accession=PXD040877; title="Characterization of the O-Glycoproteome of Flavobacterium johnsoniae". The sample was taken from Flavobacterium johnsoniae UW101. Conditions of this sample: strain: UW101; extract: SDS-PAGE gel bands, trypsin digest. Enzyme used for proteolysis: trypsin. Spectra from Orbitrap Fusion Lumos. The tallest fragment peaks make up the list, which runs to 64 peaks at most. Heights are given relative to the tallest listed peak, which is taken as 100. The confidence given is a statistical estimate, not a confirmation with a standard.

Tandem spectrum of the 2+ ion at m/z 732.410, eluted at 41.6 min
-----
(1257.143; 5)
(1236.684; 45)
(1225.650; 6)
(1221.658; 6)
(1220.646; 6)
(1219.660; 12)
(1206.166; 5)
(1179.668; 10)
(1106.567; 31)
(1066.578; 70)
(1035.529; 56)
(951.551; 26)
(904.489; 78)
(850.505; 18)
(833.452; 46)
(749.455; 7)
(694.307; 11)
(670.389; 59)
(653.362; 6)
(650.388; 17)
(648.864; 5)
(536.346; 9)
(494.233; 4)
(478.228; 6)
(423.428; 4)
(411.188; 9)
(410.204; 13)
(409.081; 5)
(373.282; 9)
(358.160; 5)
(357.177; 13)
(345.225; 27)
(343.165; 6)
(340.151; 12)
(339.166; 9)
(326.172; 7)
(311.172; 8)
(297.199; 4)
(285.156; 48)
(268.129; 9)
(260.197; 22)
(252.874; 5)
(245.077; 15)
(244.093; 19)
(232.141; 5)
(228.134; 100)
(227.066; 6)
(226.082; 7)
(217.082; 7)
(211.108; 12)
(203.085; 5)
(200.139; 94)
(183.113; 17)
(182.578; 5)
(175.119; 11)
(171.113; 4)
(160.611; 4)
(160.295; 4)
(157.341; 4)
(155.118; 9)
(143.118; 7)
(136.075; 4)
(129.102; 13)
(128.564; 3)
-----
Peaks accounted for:
129.102: y1-H2O
136.075: imm Y
143.118: int(LG-CO)
171.113: int(LG)
200.139: a2
211.108: b2-NH3
217.082: int(N(deam)T)
228.134: b2
260.197: y2
268.129: b3-NH3
285.156: b3
373.282: y3
478.228: int(TVNY)
536.346: y4
650.388: y5
749.455: y6
850.505: y7
951.551: y8
1066.578: y9
1179.668: y10
1219.660: y11-NH3
1236.684: y11
Leading candidate: NLGLN(deam)TTVNYILK
How sure: almost certain
Calculated mass: 1462.8031 Da
Explained intensity: 49%
Cleavages seen: 10 of 12
Source protein: Transporter (Fjoh_5008, A5F9W0)
Residues: 202-214